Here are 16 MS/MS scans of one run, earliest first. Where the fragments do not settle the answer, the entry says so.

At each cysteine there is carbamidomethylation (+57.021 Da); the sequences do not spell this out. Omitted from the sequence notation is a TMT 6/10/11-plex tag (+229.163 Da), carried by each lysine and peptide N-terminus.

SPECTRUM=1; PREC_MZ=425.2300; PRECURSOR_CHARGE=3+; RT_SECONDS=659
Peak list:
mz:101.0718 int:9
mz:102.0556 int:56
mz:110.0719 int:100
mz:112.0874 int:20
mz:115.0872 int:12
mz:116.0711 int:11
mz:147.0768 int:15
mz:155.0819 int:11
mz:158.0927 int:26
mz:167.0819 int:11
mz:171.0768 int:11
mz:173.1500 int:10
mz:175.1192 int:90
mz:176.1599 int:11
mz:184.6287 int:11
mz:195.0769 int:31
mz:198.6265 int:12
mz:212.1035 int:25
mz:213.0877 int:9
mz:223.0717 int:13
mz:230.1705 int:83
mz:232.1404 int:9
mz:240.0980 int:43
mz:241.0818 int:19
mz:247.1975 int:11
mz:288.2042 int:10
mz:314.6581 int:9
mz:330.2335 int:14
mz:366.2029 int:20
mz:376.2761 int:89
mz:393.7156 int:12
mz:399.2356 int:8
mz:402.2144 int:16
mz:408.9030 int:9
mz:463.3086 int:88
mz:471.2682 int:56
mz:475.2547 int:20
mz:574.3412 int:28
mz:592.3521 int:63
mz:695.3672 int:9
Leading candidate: no reliable match

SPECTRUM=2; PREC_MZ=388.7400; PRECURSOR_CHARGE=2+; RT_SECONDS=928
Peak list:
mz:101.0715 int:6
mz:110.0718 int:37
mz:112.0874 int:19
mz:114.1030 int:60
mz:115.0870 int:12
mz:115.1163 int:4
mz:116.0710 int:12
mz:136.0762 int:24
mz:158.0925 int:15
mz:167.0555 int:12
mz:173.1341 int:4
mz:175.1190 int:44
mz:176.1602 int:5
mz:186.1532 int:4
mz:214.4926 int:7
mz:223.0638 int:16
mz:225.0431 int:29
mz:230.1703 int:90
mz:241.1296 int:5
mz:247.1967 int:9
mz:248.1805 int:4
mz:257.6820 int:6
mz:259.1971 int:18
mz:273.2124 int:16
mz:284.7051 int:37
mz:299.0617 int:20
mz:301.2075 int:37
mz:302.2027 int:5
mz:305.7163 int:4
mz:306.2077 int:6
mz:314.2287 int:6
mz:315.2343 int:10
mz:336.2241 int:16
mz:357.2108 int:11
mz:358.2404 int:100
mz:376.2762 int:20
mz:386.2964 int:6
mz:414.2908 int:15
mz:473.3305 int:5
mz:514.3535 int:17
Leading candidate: not identified

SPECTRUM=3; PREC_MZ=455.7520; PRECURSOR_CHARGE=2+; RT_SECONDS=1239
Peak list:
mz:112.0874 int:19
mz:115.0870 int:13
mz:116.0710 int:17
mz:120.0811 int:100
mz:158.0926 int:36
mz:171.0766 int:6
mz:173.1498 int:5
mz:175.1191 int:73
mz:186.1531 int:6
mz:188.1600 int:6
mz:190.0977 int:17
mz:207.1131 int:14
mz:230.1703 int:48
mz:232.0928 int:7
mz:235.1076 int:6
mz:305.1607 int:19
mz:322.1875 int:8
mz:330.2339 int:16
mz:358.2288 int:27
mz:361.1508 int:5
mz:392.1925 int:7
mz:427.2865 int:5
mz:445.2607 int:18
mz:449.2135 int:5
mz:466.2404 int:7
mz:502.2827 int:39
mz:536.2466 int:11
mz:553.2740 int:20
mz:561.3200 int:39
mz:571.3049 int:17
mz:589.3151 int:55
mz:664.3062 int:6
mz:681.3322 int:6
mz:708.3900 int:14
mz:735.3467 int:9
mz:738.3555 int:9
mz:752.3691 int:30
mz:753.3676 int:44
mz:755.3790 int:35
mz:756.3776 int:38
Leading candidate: unidentified

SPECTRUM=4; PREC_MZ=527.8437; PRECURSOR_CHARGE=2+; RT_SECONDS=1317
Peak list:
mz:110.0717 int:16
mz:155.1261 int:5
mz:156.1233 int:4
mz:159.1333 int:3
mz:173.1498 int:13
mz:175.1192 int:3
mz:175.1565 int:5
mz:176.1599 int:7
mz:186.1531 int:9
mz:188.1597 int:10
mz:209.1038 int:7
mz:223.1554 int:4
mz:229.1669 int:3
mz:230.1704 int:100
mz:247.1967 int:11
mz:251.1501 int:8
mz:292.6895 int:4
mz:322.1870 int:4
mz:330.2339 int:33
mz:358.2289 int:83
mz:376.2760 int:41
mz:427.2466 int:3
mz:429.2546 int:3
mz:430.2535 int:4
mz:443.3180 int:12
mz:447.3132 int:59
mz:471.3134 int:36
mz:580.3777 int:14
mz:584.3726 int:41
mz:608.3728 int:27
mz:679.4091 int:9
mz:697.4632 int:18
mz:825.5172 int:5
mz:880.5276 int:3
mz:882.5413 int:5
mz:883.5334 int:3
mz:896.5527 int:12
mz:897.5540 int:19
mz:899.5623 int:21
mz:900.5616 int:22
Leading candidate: unknown

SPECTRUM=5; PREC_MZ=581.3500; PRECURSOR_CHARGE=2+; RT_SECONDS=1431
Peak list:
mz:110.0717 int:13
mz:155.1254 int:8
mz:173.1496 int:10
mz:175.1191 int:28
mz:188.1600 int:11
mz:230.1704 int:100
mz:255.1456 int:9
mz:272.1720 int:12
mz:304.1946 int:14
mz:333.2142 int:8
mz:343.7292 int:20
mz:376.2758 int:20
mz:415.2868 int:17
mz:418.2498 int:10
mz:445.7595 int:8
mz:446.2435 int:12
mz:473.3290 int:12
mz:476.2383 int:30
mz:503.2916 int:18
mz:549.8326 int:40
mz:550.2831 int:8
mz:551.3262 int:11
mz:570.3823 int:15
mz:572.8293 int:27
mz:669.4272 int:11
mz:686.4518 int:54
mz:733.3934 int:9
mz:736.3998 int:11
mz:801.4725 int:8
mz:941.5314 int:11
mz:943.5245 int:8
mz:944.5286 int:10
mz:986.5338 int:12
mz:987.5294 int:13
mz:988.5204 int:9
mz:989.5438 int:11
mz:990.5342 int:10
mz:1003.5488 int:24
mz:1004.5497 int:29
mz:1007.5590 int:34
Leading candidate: no peptide assigned

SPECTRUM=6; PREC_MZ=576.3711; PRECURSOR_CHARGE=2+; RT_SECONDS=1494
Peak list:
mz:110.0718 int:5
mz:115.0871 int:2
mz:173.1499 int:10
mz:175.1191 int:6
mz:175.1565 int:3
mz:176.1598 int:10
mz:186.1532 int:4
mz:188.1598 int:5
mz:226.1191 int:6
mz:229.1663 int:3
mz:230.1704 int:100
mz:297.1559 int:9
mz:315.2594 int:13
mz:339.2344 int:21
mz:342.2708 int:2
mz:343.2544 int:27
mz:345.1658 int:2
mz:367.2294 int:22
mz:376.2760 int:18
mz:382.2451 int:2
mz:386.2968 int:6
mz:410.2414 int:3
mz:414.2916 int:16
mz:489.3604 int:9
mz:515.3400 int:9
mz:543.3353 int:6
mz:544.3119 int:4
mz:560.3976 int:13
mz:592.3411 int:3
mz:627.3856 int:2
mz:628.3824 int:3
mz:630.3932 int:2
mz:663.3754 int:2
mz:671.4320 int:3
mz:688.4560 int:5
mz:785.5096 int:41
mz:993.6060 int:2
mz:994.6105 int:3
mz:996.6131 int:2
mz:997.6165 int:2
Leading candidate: not identified

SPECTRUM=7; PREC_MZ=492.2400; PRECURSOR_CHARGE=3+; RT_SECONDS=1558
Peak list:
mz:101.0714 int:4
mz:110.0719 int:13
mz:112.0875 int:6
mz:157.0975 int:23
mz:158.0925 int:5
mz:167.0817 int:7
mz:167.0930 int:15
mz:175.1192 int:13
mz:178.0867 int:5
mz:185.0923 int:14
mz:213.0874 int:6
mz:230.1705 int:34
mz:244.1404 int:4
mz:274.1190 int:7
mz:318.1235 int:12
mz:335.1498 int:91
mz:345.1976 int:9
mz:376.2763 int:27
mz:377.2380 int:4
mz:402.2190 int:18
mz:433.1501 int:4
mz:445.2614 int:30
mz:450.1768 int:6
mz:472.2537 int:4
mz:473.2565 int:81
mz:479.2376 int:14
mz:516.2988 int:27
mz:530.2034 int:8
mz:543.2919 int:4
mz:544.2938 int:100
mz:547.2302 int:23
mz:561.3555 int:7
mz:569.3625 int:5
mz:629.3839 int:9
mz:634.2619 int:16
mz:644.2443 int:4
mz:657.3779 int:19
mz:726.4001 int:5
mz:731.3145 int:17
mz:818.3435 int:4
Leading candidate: no peptide assigned

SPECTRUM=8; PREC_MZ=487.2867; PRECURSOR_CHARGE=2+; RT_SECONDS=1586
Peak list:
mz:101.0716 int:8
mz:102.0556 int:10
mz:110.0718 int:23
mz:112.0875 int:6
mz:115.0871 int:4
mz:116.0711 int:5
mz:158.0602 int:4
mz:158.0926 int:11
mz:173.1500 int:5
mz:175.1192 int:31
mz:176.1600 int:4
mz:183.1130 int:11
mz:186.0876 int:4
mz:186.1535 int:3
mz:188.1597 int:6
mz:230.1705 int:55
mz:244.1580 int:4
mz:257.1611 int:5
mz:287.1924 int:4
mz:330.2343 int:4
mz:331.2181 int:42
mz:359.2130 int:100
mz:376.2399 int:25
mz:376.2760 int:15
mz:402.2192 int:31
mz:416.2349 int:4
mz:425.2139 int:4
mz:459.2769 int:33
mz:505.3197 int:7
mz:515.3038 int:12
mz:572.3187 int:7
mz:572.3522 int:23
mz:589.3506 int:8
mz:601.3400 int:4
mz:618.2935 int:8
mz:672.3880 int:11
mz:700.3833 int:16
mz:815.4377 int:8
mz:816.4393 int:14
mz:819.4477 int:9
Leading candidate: GDIGQVR (90%)
Calculated mass: 972.5555 Da
Order not shown by the fragments: G4-Q5
Identified fragments: 101.07 imm(Q) | 112.09 imm(R-NH3) | 158.09 y1-NH3 | 175.12 y1 | 230.17 whole tag | 257.16 y2-NH3 | 287.19 b1 | 402.22 b2 | 515.30 b3 | 572.35 y5 | 672.39 a5 | 700.38 b5

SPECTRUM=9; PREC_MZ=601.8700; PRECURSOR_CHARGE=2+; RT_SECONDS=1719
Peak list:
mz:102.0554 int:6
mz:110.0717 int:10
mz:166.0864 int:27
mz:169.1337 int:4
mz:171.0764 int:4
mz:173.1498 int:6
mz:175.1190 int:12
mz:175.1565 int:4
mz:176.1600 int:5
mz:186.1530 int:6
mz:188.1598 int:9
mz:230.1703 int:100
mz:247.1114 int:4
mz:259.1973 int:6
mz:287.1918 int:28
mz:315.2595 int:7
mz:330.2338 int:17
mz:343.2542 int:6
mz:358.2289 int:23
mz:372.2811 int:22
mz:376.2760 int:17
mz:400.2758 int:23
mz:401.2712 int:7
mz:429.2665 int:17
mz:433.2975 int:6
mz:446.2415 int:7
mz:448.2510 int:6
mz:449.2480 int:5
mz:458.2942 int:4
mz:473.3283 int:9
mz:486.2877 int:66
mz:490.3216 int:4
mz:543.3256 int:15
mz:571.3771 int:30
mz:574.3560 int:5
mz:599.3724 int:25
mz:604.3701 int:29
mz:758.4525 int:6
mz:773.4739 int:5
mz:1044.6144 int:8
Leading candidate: not identified

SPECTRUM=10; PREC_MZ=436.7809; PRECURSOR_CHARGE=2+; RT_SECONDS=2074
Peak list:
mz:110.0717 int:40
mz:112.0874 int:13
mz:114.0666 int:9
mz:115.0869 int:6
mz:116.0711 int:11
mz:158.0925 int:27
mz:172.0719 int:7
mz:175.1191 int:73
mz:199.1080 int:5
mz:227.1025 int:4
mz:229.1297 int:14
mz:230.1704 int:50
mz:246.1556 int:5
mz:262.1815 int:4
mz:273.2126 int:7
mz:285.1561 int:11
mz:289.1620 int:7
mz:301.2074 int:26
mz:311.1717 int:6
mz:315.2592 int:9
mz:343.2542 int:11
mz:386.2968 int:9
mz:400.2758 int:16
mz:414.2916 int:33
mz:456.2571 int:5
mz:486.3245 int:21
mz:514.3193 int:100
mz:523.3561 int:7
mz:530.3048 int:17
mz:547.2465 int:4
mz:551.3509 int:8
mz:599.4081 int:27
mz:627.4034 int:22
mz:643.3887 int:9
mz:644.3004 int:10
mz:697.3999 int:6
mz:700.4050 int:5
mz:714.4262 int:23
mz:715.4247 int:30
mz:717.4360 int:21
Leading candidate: no peptide assigned

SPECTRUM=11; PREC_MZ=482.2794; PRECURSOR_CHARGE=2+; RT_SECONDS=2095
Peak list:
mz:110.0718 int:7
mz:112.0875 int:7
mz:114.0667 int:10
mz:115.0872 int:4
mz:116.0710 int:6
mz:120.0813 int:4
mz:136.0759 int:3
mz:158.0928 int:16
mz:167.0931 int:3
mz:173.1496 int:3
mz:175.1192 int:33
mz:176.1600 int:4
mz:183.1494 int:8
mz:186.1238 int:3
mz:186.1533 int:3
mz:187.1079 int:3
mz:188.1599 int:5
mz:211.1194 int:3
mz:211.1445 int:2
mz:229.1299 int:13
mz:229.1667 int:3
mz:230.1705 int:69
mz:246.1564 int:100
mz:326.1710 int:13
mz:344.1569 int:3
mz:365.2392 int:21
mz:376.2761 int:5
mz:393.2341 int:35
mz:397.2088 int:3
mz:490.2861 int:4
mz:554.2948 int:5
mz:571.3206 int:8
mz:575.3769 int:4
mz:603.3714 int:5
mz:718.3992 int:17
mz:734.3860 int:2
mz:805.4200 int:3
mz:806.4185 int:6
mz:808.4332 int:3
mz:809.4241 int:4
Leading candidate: no peptide assigned

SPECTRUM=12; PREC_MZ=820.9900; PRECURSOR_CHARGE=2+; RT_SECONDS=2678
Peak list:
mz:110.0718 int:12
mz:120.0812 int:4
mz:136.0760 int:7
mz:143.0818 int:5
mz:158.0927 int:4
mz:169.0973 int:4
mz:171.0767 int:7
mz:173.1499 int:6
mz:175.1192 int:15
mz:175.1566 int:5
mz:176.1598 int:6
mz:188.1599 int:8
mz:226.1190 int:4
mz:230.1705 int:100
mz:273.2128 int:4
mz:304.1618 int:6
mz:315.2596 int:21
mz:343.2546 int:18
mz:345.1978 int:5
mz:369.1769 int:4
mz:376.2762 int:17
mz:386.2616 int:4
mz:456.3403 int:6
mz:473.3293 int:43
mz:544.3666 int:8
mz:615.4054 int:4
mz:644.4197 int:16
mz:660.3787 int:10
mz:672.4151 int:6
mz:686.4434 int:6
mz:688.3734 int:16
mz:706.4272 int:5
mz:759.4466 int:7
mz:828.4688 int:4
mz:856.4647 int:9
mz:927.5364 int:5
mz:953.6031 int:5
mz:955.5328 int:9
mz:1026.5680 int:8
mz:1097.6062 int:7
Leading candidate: unassigned

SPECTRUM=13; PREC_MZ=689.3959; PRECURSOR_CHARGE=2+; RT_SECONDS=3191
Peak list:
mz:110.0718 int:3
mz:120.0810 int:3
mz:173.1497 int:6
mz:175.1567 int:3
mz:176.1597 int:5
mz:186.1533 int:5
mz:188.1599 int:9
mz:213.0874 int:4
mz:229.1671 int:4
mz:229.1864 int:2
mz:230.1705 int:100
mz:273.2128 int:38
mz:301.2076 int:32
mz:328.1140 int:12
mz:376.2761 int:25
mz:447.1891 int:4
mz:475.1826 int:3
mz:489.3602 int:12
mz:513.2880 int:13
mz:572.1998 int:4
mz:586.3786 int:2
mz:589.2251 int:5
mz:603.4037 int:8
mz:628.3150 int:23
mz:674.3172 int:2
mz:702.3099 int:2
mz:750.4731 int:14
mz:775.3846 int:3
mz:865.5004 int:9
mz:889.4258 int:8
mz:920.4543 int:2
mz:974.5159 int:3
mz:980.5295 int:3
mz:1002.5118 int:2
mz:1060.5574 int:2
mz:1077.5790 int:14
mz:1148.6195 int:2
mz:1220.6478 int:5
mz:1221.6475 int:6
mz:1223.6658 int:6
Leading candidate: no reliable match

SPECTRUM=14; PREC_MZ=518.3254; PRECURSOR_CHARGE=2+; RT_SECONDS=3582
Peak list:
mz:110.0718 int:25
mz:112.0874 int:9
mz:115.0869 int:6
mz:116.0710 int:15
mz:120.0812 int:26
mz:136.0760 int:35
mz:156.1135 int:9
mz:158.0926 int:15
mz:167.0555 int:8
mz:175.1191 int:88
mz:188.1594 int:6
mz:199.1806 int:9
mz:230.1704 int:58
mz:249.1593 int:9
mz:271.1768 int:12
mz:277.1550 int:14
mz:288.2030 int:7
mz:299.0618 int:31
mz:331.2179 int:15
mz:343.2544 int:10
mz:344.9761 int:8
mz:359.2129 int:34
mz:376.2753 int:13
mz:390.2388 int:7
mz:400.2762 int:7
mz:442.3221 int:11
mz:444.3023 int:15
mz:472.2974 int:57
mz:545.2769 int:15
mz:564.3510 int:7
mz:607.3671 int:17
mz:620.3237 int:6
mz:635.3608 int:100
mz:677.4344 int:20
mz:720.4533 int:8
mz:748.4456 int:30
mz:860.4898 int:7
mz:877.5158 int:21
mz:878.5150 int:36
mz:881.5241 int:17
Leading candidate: unidentified

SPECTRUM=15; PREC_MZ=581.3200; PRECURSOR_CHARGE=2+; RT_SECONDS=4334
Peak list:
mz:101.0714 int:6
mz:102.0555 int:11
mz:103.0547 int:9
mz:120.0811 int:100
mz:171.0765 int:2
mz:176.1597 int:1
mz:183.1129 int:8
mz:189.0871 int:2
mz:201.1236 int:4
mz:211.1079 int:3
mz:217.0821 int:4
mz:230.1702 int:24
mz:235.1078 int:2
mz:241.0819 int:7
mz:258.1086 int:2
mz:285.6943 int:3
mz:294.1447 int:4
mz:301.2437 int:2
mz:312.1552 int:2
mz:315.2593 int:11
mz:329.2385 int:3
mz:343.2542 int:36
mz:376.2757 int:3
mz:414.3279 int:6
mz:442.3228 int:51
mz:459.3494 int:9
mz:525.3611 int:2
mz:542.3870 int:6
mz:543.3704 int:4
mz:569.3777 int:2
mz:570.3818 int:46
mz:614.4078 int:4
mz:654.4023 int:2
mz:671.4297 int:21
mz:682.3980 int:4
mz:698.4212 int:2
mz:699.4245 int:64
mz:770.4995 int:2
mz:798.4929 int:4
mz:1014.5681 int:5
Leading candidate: no confident match

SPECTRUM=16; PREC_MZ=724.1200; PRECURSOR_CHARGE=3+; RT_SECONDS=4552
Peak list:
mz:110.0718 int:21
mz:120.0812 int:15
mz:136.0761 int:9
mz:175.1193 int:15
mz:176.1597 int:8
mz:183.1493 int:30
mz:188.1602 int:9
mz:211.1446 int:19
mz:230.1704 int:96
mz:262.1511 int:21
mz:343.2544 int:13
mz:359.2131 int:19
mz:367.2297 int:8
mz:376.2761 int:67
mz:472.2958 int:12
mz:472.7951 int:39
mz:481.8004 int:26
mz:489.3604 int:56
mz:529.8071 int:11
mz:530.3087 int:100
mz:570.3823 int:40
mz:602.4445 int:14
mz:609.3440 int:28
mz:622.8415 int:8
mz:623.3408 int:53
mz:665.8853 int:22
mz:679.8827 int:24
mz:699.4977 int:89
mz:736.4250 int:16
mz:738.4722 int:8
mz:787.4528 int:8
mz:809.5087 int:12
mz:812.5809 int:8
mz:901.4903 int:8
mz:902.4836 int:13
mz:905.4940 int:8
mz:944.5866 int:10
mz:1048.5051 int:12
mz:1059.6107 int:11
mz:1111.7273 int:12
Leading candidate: ELKDNGELLPILK picked at isotope +1 (90%)
Calculated mass: 2168.3389 Da
Order not shown by the fragments: K3-D4, G6-L8
Identified fragments: 230.17 whole tag | 359.21 b1 | 376.28 y1 | 472.30 b2 | 472.80 b4++ | 489.36 y2 | 602.44 y3 | 699.50 y4 | 812.58 y5 | 944.59 b4 | 1111.73 y8

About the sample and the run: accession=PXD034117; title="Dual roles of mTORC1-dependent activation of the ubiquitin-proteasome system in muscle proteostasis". Origin (species): Mus musculus. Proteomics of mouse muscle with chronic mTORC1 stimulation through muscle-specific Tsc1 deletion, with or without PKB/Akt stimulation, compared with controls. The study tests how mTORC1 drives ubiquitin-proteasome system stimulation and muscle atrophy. Experimental condition: material: skeletal muscle. Protease for the digest: trypsin. Note that the instrument was Q Exactive HF.